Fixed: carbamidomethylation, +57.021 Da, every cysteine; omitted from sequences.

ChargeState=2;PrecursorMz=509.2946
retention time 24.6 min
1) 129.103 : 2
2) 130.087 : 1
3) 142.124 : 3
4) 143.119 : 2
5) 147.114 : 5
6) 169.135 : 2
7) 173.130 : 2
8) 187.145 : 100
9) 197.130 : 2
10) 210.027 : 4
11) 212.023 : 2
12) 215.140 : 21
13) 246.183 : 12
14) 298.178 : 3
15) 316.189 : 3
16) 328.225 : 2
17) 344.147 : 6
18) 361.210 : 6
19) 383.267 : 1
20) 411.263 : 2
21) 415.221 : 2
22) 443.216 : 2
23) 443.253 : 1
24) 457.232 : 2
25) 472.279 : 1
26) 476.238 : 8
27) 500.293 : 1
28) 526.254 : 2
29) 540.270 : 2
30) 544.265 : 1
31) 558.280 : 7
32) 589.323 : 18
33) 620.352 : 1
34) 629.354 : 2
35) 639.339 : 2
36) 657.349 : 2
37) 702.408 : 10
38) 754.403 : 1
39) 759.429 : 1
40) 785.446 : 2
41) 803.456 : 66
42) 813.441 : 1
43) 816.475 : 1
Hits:
  TITLLDDVK (99%)
Calculated monoisotopic mass: 1016.5754 Da; Explained intensity: 86%; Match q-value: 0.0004; Neutral mass: 1016.575 Da; Order not shown by the fragments: T1-I2
Fragment assignments: 129.103 y1-H2O; 130.087 y1-NH3; 147.114 y1; 187.145 a2; 197.130 b2-H2O; 215.140 b2; 246.183 y2; 298.178 b3-H2O; 316.189 b3; 328.225 internal ITL; 344.147 internal LDD; 361.210 y3; 411.263 b4-H2O; 443.216 internal LDDV; 443.253 internal TLLD; 457.232 internal LLDD; 476.238 y4; 500.293 precursor-H2O++; 589.323 y5; 702.408 y6; 754.403 b7-H2O; 785.446 y7-H2O; 803.456 y7

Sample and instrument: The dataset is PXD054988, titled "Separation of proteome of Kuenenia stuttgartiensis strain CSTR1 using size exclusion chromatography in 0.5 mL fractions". The sample was prepared from Candidatus Kuenenia stuttgartensis. Sample details: run type: fraction series; strain: CSTR1; material: cell extract; extract: size exclusion fraction F4 (0.5 mL); fraction: F4. Protein cleavage by trypsin. Fragmentation: HCD; instrument: Orbitrap Fusion.